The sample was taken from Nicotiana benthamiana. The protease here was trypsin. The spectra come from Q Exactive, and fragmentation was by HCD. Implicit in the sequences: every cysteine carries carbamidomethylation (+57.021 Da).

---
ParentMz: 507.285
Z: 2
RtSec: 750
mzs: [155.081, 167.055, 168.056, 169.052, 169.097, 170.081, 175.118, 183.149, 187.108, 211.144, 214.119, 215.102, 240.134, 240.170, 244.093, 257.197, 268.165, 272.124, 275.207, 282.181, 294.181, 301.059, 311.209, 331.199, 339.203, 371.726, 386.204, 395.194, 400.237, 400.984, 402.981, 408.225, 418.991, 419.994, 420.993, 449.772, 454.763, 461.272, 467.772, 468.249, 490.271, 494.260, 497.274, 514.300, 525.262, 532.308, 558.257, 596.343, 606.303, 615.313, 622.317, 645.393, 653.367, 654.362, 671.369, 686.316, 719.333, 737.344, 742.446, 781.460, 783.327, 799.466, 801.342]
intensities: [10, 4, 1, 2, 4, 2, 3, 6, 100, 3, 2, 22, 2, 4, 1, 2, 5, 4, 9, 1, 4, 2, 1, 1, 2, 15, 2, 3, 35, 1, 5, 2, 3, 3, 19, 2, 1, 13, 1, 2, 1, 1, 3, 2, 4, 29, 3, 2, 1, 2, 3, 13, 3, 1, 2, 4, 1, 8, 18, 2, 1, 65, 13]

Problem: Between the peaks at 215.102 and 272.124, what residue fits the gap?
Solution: It works out to 57.022, which fits glycine (G) (residue mass 57.021).

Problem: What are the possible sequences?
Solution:
1) DVGPIAGEKK (confident, 99%)

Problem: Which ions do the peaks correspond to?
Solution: 155.081 is int. GP | 183.149 is int. PI-CO | 187.108 is a2 | 211.144 is int. PI | 215.102 is b2 | 257.197 is y2-H2O | 268.165 is int. GPI | 272.124 is b3 | 275.207 is y2 | 282.181 is int. PIA | 339.203 is int. GPIA | 371.726 is y7^2 | 386.204 is int. AGEK | 400.237 is y8^2 | 449.772 is y9^2 | 461.272 is y4 | 514.300 is y5-H2O | 532.308 is y5 | 596.343 is int. PIAGEK | 645.393 is y6 | 742.446 is y7 | 781.460 is y8-H2O | 799.466 is y8
Likely co-fragmented peptide: DVDGAYM[Oxidation]TK (2+, m/z 508.22): 395.194 is y3 | 558.257 is y4 | 686.316 is y6 | 801.342 is y7